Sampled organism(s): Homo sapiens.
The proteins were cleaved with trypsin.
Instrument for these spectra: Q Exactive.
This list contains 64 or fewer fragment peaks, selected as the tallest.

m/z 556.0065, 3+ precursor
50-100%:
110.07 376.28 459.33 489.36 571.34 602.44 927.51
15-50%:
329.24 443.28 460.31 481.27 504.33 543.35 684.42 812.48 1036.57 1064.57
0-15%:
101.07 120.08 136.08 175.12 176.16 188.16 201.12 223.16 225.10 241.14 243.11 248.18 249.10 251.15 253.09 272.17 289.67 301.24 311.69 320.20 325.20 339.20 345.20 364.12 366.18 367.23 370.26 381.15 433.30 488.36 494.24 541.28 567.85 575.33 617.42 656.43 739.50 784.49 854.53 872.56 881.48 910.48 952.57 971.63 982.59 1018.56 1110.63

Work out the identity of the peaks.
| m/z | ion |
|---|---|
| 376.28 | y1+ |
| 489.36 | y2+ |
| 602.44 | y3+ |
| 739.50 | y4+ |
| 370.26 | y4++ |
| 854.53 | y5+ |
| 982.59 | y6+ |
| 329.24 | b1+ |
| 443.28 | b2+ |
| 571.34 | b3+ |
| 684.42 | b4+ |
| 812.48 | b5+ |
| 927.51 | b6+ |
| 1064.57 | b7+ |
| 910.48 | b6-NH3+ |
| 301.24 | a1+ |
| 543.35 | a3+ |
| 656.43 | a4+ |
| 784.49 | a5+ |
| 1036.57 | a7+ |
| 223.16 | int HL-CO |
| 225.10 | int DH-CO |
| 243.11 | int NQ |
| 251.15 | int HL |
| 253.09 | int DH |
| 366.18 | int DHL |
| 381.15 | int QDH |
| 494.24 | int IQDH |
| 101.07 | imm(Q) |
| 110.07 | imm(H) |

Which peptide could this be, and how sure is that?
(tmt)-VNQIQDHLLK(tmt)
How sure: 99%
Alternatives: none

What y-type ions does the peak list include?
y1, y2, y3, y4, y5 and y6.

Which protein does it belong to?
TBC1 domain family member 5 (TBC1D5, Q92609), residues 301 to 310.

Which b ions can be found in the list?
b1, b2, b3, b4, b5, b6 and b7.